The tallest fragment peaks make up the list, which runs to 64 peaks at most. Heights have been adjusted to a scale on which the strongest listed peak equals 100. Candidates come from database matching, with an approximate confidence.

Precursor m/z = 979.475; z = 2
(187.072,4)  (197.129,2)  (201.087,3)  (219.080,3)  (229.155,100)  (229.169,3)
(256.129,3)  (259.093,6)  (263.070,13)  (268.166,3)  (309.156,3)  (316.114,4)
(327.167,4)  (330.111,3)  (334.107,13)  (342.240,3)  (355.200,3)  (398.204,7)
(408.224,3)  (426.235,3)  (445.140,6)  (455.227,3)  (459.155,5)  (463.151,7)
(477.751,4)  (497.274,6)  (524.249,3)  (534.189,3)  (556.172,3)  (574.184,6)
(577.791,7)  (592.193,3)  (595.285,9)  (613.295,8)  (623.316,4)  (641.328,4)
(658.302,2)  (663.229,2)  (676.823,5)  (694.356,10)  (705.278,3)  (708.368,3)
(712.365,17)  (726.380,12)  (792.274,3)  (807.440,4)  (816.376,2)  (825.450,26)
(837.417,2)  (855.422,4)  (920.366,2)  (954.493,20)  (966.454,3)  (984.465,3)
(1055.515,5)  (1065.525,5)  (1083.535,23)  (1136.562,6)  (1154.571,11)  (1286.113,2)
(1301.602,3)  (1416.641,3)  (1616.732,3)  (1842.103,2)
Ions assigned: y2 (229.155), y3 (342.240), b2 (197.129), b3 (268.166), b4 (355.200), b5 (426.235), b6 (497.274), b8 (641.328), b9 (712.365), b10 (825.450), b11 (954.493), b12 (1083.535), b13 (1154.571), b14 (1301.602), b15 (1416.641), b17 (1616.732), b5-H2O (408.224), b8-H2O (623.316), b9-H2O (694.356), b10-H2O (807.440), b12-H2O (1065.525), b13-H2O (1136.562), int DA (187.072), int EA (201.087), int AM(+15.99) (219.080), int PAS (256.129), int EE (259.093), int M(+15.99)D (263.070), int DAE (316.114), int PASA (327.167), int AM(+15.99)D (334.107), int PASAA (398.204), int PASAAG (455.227), int EAM(+15.99)D (463.151)
Peptide: VPASAAGSAIEEAM(+15.99)DAEIPL
Match confidence: confident, 99%
Close rivals: -
Mods: oxidation on M14; Formula: C83H136N20O32S; Calculated mass: 1956.9350 Da; Explained intensity: 73%; Bond coverage: 15 of 19; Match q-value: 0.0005; Protein's organism: Caenorhabditis elegans; Observed mass: 1956.935 Da

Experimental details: Sample origin: Caenorhabditis elegans. Sample conditions: strain: syp-4::ha(ie29); gfp::cosa-1(meIs8); genotype: HA-tagged SYP-4, GFP-tagged COSA-1; material: meiotic nuclei from germline; time: young adult (48 hours after L1); medium: peptone-enriched nematode growth medium with E. coli OP50; treatment: bait: anti-HA antibody (SYP-4::HA); extract: anti-HA immunoprecipitation, in-gel digestion. The protein sample was treated with chymotrypsin for digestion.